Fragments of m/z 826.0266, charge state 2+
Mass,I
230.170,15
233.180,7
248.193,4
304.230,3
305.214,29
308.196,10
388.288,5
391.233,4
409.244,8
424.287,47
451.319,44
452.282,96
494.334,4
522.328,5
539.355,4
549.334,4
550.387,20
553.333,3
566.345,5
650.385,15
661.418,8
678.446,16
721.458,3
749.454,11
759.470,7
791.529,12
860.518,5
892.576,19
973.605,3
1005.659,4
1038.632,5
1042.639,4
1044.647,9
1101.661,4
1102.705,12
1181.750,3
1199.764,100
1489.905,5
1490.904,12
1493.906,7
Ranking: {"(tmtpro)-FPPITLQVK(tmtpro)": "very high, 99%"}
Modifications: a TMTpro tag on the N-terminus and a TMTpro tag on K9; Monoisotopic mass: 1650.0366 Da; Mass error: +1.3 ppm; Intensity explained: 82%; Species: Mus musculus
Assignments: y1 451.319; y2 550.387; y3 678.446; y4 791.529; y5 892.576; y6 1005.659; y7 1102.705; y8 1199.764; b1 452.282; b2 549.334; b4 759.470; b5 860.518; b6 973.605; b7 1101.661; y3-NH3 661.418; y8-H2O 1181.750; a1 424.287; int(PPI) 308.196; int(PPIT) 409.244; int(PPITL) 522.328; int(PITLQ) 553.333; int(PPITLQ) 650.385; whole tag 305.214

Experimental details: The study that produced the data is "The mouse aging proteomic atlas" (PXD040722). Sample organism: Mus musculus. Sample details: strain: C57BL/6J; genotype: wild type; mixed in run: ages 6, 15, 24 and 30 months. Enzymatic digestion was performed using trypsin. For these measurements the instrument was Orbitrap Fusion Lumos.